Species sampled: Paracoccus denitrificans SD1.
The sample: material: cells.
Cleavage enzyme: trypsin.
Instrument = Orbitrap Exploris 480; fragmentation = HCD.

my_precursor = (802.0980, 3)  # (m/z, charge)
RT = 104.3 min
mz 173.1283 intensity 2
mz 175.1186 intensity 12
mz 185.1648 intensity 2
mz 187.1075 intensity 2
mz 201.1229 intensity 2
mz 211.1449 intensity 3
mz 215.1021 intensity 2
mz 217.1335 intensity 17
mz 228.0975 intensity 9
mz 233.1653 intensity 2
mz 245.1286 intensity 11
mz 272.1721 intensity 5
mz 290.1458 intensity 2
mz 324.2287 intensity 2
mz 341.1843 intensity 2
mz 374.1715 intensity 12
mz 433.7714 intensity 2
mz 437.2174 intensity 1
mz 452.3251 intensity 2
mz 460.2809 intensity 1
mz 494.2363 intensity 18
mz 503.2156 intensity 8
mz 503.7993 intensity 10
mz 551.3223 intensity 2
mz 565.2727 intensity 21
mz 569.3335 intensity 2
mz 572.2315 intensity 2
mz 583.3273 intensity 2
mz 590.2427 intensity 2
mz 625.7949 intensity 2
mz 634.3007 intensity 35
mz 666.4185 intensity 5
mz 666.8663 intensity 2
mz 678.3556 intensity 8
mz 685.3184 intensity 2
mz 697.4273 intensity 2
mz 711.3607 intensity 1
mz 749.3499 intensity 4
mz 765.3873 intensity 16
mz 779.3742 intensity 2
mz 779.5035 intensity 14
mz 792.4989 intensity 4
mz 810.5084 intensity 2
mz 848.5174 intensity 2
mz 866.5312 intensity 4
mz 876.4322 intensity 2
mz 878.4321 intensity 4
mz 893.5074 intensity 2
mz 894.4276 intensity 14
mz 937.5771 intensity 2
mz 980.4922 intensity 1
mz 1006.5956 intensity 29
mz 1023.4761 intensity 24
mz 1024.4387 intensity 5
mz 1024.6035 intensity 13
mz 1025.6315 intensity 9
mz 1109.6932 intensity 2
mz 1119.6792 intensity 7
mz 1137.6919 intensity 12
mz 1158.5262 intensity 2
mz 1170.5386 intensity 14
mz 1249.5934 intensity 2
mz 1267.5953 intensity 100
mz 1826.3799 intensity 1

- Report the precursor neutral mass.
  2403.272 Da, found by subtracting 1.00728 from the m/z and multiplying the difference by 3.

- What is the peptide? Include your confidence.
  VDLKPLISASIPFEESIAGFDR
Posterior probability: 99%

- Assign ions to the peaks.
  173.13 = IS-CO internal, 175.12 = y1, 187.11 = a2, 201.12 = IS internal, 211.14 = PL internal, 215.10 = b2, 217.13 = PF-CO internal, 245.13 = PF internal, 290.15 = y2, 324.23 = PLI internal, 374.17 = PFE internal, 433.77 = b8^2, 437.22 = y3, 452.33 = LKPL internal, 460.28 = b9-H2O^2, 494.24 = y4, 503.22 = PFEE internal, 503.80 = b10-H2O^2, 565.27 = y5, 569.33 = PLISAS internal, 590.24 = PFEES internal, 625.79 = y11-NH3^2, 634.30 = y11^2, 666.42 = b6, 678.36 = y6, 765.39 = y7, 779.50 = b7, 848.52 = b8-H2O, 866.53 = b8, 894.43 = y8, 937.58 = b9, 1006.60 = b10-H2O, 1023.48 = y9, 1024.60 = b10, 1109.69 = a11, 1119.68 = b11-H2O, 1137.69 = b11, 1170.54 = y10, 1249.59 = y11-H2O, 1267.60 = y11

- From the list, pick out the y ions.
  y1, y2, y3, y4, y5, y6, y7, y8, y9, y10 and y11.

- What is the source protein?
  Alcohol dehydrogenase GroES domain protein (Pden_2163, A1B411), residues 307 to 328.